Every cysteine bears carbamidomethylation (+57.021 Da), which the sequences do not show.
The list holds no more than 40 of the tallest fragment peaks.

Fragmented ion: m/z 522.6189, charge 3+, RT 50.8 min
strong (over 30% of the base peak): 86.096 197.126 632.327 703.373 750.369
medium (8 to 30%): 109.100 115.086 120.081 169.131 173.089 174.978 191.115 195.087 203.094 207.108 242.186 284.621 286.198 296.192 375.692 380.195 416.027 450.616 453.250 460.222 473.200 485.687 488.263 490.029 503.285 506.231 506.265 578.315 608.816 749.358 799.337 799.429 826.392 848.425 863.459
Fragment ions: 86.10 imm(L/I), 375.69 b(7)++, 453.25 b(4), 503.29 y(4), 632.33 y(5), 703.37 y(6), 750.37 b(7), 799.43 y(7)-NH3, 863.46 b(8)
Call: LHTTPEAIAELNTR
Assignment confidence: 90%
Could also be: n/a
Molecular formula: C67H112N20O23; Mass error: +8.9 ppm; Bond coverage: 5 of 13; Protein's organism: Haloferax mediterranei; Precursor neutral mass: 1564.835 Da; Residues whose order the peaks leave open: L1-T4, P5-A7, L11-R14

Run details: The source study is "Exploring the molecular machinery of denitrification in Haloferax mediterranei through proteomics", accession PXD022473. The material is from Haloferax mediterranei ATCC 33500. Conditions of this sample: strain: R-4 (ATCC 33500); material: membrane fraction (detergent micelles); genotype: wild type; treatment: anaerobic with 50 mM nitrate (denitrifying); time: 6 days anaerobic incubation; medium: 20% salt water with 0.5% yeast extract; extract: Triton X-100 solubilised membrane proteins; method: reversed-phase peptide LC, positive ESI QTOF, Auto MS/MS. Peptides were generated by digestion with trypsin. Method used for fragmentation: CID.